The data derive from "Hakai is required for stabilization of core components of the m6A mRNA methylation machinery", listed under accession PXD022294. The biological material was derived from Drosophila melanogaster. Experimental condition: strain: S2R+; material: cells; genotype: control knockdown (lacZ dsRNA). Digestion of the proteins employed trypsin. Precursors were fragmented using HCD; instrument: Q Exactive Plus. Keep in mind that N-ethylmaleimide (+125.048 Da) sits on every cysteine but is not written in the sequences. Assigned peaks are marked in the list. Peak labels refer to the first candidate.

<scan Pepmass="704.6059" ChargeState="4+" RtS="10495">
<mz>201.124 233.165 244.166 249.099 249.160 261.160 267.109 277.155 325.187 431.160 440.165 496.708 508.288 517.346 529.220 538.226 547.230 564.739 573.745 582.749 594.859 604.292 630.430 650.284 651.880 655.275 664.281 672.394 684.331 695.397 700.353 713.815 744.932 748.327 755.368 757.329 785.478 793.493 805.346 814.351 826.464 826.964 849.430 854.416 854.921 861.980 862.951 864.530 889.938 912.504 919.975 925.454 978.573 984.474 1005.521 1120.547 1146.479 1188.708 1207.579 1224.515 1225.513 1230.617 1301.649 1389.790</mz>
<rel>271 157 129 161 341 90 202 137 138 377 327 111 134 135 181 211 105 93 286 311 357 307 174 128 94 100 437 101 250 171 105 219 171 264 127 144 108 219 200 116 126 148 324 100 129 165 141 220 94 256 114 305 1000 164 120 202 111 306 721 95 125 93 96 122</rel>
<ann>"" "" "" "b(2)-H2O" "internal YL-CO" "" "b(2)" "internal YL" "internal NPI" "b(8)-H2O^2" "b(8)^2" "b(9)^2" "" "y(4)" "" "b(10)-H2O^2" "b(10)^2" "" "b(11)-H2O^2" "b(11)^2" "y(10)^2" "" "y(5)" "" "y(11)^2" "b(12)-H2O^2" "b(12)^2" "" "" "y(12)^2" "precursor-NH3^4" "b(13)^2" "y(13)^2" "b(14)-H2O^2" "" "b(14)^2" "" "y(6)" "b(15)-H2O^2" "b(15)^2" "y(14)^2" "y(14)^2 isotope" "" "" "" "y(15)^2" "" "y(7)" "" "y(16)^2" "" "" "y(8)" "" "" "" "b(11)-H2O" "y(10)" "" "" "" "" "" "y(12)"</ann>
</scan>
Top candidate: EHSDASHDITAYVSNPINAYLLTKR (confidence 0.99)
Molecular formula: C123H191N35O41 | Error: +0.3 ppm | Backbone bonds with an ion: 14 of 24 | Organism: Drosophila melanogaster | Residues the ladder does not order: E1-H2, S3-D8, P16-I17, L22-R25